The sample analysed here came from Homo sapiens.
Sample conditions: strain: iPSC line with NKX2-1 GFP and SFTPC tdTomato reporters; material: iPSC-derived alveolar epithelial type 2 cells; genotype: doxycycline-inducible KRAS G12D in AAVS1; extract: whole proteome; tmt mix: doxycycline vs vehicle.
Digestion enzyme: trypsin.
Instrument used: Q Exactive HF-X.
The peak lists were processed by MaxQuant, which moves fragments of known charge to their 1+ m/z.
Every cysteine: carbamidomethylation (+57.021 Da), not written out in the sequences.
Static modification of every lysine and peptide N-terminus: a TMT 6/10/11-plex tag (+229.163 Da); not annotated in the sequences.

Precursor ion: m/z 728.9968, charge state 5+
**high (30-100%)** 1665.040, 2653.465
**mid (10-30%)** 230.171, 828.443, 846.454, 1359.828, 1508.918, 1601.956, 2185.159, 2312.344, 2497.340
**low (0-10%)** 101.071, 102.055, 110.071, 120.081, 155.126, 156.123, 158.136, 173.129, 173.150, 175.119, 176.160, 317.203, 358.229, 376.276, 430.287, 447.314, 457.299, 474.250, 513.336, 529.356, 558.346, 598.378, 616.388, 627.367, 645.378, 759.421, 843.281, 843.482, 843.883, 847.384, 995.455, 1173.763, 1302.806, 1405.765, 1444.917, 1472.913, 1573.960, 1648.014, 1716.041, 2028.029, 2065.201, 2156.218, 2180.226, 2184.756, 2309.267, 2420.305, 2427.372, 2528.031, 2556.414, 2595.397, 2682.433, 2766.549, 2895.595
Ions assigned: 1665.040 [y9], 230.171 [intact tag], 846.454 [b6], 828.443 [b6-H2O], 558.346 [b3], 376.276 [y1], 2065.201 [y13], 457.299 [b2], 645.378 [b4], 759.421 [b5], 358.229 [b1], 1648.014 [y9-NH3], 2682.433 [y19], 627.367 [b4-H2O], 102.055 [immonium E], 513.336 [y2], 2180.226 [y14], 2309.267 [y15], 2420.305 [y16-NH3], 2595.397 [y18], 110.071 [immonium H], 101.071 [immonium Q]
Candidate: QVTSNSLSGTQEDGLDDPRLEKLWHK
Assignment confidence: confident
Runners-up: none
Mods: only the fixed ones
Monoisotopic mass: 3639.9465 Da
Precursor error: +0.3 ppm
Share of listed intensity explained: 44%
Bond coverage: 14 of 25
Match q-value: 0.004
Measured neutral mass: 3639.948 Da